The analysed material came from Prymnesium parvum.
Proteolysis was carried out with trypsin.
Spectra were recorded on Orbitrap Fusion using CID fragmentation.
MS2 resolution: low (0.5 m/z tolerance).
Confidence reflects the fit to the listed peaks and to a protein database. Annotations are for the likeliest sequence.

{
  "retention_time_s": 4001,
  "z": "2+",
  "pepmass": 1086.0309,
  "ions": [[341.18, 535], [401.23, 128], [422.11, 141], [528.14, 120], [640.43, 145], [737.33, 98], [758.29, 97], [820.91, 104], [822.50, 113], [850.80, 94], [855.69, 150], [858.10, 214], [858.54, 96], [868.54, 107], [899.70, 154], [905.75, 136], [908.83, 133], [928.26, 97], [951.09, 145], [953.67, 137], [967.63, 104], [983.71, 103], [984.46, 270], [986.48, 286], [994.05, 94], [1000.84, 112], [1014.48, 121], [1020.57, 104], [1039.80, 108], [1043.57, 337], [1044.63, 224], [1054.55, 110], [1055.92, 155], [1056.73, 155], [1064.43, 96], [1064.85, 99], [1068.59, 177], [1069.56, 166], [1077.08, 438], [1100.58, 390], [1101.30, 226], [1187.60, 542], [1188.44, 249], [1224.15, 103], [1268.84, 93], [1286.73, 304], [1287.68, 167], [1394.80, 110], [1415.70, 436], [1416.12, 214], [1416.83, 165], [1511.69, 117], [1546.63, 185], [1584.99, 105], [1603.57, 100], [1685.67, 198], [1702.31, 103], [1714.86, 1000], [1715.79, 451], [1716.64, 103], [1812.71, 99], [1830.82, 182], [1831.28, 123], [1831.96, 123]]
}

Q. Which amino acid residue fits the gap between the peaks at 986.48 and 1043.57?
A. The gap is 57.09, which matches glycine (G), residue mass 57.02.

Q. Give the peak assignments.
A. y3 (341.18), y6 (640.43), y10 (986.48), y11 (1043.57), y12 (1100.58), y13 (1187.60), y14 (1286.73), y15 (1415.70), y16 (1546.63), y18 (1714.86), y18²⁺ (858.10), b10 (984.46), b20 (1830.82), b11-NH3 (1054.55), prec-H2O²⁺ (1077.08), y11+i (1044.63), y13+i (1188.44), y14+i (1287.68), y18+i (1715.79)

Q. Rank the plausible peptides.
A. {"QAVGTPAMEVSGGSSTAAVEPPK": "99%"}